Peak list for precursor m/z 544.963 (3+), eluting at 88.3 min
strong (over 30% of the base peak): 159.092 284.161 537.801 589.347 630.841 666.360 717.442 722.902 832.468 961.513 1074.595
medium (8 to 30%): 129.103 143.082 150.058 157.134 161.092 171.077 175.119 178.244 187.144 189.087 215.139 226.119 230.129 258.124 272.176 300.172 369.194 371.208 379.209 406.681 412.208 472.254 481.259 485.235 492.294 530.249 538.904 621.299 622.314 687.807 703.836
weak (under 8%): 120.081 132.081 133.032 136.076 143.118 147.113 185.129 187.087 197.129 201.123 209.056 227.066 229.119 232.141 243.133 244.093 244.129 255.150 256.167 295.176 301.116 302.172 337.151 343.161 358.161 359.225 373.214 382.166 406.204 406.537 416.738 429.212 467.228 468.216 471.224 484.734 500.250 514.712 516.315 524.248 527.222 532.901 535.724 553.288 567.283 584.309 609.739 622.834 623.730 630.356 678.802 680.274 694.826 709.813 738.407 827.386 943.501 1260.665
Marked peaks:
- 175.119: y1+ +R
- 232.141: y2+ +G
- 379.209: y3+ +F
- 492.294: y4+ +L
- 589.347: y5+ +P
- 295.176: y5++
- 717.442: y6+ +K
- 359.225: y6++
- 832.468: y7+ +D
- 416.738: y7++
- 961.513: y8+ +E
- 481.259: y8++
- 1074.595: y9+ +L
- 537.801: y9++
- 1260.665: y10+ +W
- 630.841: y10++
- 666.360: y11++ +A
- 722.902: y12++ +L
- 189.087: b2+ +ST
- 302.172: b3+ +L
- 943.501: y8-H2O+
- 472.254: y8-H2O++
- 171.077: b2-H2O+
- 284.161: b3-H2O+
- 161.092: a2+
- 157.134: LA-CO internal
- 185.129: LA internal
- 187.144: TL-CO internal
- 197.129: TL-H2O internal
- 215.139: TL internal
- 230.129: AW-CO internal
- 243.133: LE internal
- 244.129: DK internal
- 258.124: AW internal
- 272.176: WL-CO internal
- 300.172: WL internal
- 358.161: LED internal
- 371.208: LAW internal
- 429.212: WLE internal
- 500.250: AWLE internal
- 120.081: imm(F)
- 159.092: imm(W)
Best hit: STLAWLEDKPLFGR
Match confidence: 99%
Mods: none; Intensity explained: 69%; Bond coverage: 12 of 13; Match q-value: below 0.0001

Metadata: This one is from Moorella thermoacetica ATCC 39073. Sample details: strain: ATCC 39073. Proteolysis: trypsin. Setup: Orbitrap Fusion Lumos, HCD.